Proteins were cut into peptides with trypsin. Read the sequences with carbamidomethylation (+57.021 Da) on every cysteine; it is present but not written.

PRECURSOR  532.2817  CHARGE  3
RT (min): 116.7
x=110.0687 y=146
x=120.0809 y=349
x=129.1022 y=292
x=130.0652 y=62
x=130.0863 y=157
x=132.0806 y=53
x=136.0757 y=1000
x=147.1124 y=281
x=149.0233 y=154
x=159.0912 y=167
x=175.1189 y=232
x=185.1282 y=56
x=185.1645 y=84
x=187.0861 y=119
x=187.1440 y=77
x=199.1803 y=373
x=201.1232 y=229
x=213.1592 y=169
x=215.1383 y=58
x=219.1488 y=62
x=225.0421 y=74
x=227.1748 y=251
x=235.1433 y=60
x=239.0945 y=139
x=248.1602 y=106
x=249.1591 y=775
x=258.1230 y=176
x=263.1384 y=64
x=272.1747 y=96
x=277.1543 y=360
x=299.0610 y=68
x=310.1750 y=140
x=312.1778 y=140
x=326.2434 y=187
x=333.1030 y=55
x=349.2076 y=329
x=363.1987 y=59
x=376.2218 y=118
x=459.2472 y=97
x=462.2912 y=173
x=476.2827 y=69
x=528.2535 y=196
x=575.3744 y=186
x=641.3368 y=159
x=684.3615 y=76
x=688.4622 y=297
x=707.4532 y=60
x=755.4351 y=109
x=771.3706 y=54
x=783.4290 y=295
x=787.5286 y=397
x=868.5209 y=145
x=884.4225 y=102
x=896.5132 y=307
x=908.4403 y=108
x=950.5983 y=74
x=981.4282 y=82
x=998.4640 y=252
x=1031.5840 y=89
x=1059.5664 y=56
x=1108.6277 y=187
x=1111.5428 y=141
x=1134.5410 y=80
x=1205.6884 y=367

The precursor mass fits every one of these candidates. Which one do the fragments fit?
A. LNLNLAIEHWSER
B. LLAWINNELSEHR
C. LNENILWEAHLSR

LLAWINNELSEHR, labeled B. Matches (b and y ions) = 2 for A, 8 for B and 2 for C.

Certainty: 0.99
Labelled peaks:
mz,ion
159.09,immonium W
175.12,y1+
199.18,a2+
227.17,b2+
312.18,y2+
528.25,y4+
641.34,y5+
884.42,y7+
998.46,y8+
1111.54,y9+
Looks chimeric with: LYVLLITTK, charge 2, m/z 532.34; its peaks: y1+ 147.11, y2+ 248.16, b2+ 277.15, y3+ 349.21, b3+ 376.22, y4+ 462.29, y5+ 575.37, y6+ 688.46, y7+ 787.53, y8+ 950.60